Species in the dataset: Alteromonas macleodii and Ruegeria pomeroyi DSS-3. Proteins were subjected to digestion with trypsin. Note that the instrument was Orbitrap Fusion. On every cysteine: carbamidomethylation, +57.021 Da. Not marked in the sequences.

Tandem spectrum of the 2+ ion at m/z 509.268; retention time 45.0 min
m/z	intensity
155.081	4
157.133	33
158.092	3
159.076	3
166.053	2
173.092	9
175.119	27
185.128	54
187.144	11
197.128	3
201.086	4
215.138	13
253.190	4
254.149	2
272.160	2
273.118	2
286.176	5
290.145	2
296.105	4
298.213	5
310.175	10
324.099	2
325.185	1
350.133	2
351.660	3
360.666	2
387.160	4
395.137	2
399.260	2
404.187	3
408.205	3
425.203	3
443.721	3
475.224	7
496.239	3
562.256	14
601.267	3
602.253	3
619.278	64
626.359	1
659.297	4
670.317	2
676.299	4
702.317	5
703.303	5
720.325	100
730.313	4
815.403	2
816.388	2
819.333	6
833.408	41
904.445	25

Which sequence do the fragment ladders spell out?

With a charge of 2+, the precursor at m/z 509.268 amounts to 1016.521 Da as a neutral molecule.

The y ladder begins at 19.018 (water plus a proton) and is read from the C-terminus:
y1 175.119: +156.101 = R
y2 290.145: +115.026 = D
y3 404.187: +114.042 = N
y4 475.224: +71.037 = A
y5 562.256: +87.032 = S
y6 619.278: +57.022 = G
y7 720.325: +101.047 = T
y8 833.408: +113.083 = L/I
y9 904.445: +71.037 = A
Step from the last y ion to MH+: 113.08 = L/I

b series, N-terminal residue first, counted from a proton (1.007):
b2 185.128: +184.121 = a gap consistent with A + L/I
b3 298.213: +113.085 = L/I
b4 399.260: +101.047 = T

Assigned peptide IAITGSANDR, theoretical mass 1016.525 Da. These steps cannot tell L from I.

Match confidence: secure
Matched peaks:
mz,ion
157.133,a2
158.092,y1-17
159.076,int TG
175.119,y1
185.128,b2
187.144,int IT-28
197.128,int IT-18
215.138,int IT
254.149,int ITG-18
272.160,int ITG
273.118,y2-17
286.176,int AIT
290.145,y2
298.213,b3
351.660,y7-18^2
360.666,y7^2
387.160,y3-17
399.260,b4
404.187,y3
408.205,y8-18^2
443.721,y9-18^2
475.224,y4
562.256,y5
601.267,y6-18
602.253,y6-17
619.278,y6
702.317,y7-18
703.303,y7-17
720.325,y7
815.403,y8-18
816.388,y8-17
833.408,y8
904.445,y9